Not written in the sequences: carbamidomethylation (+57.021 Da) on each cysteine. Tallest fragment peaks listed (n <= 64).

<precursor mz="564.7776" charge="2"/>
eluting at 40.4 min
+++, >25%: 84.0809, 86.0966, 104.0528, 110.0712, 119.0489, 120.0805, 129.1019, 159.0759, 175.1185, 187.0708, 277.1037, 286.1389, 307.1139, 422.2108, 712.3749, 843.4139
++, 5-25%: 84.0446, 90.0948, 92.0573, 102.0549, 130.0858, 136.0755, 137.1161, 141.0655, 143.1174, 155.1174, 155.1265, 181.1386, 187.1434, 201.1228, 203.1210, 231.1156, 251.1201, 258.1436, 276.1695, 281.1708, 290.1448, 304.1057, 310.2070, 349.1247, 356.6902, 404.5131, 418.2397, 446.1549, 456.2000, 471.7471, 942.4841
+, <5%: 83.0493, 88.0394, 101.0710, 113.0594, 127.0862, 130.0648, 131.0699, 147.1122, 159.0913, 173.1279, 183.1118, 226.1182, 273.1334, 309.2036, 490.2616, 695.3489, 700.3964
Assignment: GEVMFFKDR - near certain
Modifications: none; Elemental formula: C51H77N13O14S; Monoisotopic mass: 1127.5434 Da; Source protein: Interstitial collagenase (MMP1, P03956); Position in protein: 292-300; Order not shown by the fragments: G1-E2
Annotated peaks: b2 = 187.0708, y5 = 712.3749, y1 = 175.1185, y6 = 843.4139, b3 = 286.1389, Imm-F = 120.0805, Imm-K-NH3 = 84.0809, a2 = 159.0759, y6 2+ = 422.2108, Imm-M = 104.0528, y5 2+ = 356.6902, y7 = 942.4841, int. VM-CO = 203.1210, y3 = 418.2397, Imm-E-H2O = 84.0446, Imm-E = 102.0549, int. VM = 231.1156, a3 = 258.1436, y2 = 290.1448, y7 2+ = 471.7471, int. FK = 276.1695, Imm-D = 88.0394, y5-NH3 = 695.3489

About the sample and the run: Organism: Homo sapiens. The study asks how the phosphatase POPX2 influences later stages of cancer metastasis, possibly through angiogenesis. The secretome of POPX2-knockdown and control MDA-MB-231 breast cancer cells was compared by SILAC quantitative proteomics, with three sample sets each split into fractions. Digestion of the proteins employed trypsin. Fragmentation was carried out by HCD.